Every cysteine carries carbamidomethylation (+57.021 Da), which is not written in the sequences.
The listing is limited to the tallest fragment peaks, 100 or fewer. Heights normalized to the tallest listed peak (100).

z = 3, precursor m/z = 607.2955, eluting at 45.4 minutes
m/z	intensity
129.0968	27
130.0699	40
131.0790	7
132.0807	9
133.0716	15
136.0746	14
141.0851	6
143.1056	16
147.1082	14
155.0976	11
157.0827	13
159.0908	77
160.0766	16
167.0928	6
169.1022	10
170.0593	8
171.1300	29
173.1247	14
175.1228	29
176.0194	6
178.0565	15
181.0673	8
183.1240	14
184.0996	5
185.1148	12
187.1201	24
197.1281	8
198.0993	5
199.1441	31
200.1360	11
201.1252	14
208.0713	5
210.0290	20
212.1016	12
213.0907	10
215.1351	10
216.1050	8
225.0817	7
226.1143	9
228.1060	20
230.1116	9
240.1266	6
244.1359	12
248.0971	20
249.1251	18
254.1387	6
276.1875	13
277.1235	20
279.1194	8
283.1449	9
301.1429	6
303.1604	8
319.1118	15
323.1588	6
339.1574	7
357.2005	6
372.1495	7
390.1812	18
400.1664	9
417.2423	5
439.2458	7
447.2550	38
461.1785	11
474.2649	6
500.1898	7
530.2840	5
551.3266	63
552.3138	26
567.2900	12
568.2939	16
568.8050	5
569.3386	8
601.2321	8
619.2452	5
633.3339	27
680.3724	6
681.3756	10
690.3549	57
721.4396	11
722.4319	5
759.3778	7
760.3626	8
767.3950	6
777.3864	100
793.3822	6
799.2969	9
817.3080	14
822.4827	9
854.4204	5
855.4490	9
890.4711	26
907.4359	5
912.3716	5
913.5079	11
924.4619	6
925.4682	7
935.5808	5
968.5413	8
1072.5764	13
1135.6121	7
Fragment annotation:
777.3864 y6
890.4711 y7
817.3080 b8
244.1359 y2-H2O
759.3778 y6-H2O
760.3626 y6-NH3
1072.5764 y9-H2O
799.2969 b8-H2O
Rank 1: [+42.0106]-GLGTDEDSLIEIICSR 35%; alternatively something unlisted 65%
Precursor neutral mass: 1818.865 Da

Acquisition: Origin (species): Mus musculus. Recorded for this sample: extract: anti-Kv1.2 immunoprecipitate (CHAPS-solubilised). Protein digestion was performed with trypsin. Instrument used: Q Exactive.